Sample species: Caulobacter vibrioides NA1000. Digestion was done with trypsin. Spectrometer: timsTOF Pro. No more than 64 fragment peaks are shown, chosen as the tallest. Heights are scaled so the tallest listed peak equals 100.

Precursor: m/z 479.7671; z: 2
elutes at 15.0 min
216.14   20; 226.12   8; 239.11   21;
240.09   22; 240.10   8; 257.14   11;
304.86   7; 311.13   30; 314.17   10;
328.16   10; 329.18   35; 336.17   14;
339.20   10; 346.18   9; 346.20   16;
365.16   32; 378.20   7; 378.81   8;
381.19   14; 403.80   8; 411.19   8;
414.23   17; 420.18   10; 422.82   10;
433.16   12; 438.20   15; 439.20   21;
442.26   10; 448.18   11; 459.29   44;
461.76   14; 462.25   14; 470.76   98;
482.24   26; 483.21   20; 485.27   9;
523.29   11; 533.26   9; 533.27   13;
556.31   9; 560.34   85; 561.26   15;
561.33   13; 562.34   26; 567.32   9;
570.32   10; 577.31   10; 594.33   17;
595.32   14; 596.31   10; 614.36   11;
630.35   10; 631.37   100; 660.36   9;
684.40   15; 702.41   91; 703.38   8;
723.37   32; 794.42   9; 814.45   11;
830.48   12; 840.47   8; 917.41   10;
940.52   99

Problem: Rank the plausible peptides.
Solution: QQAATLQAK
Posterior probability: 99%

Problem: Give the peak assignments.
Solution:
ion	m/z
b2-H2O	239.11
b2-NH3	240.10
b3-NH3	311.13
b3	328.16
y3-NH3	329.18
b4-H2O	381.19
int(ATLQ)	414.23
y4	459.29
parent-H2O++	470.76
b5-H2O	482.24
y5	560.34
b6-H2O	595.32
b6-NH3	596.31
y6-NH3	614.36
y6	631.37
y7-H2O	684.40
y7	702.41
b7-H2O	723.37
b8-H2O	794.42
y8	830.48

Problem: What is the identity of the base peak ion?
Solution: m/z: 631.37 | Ion: y6 | Description: the last 6 residues (ATLQAK), charge 1+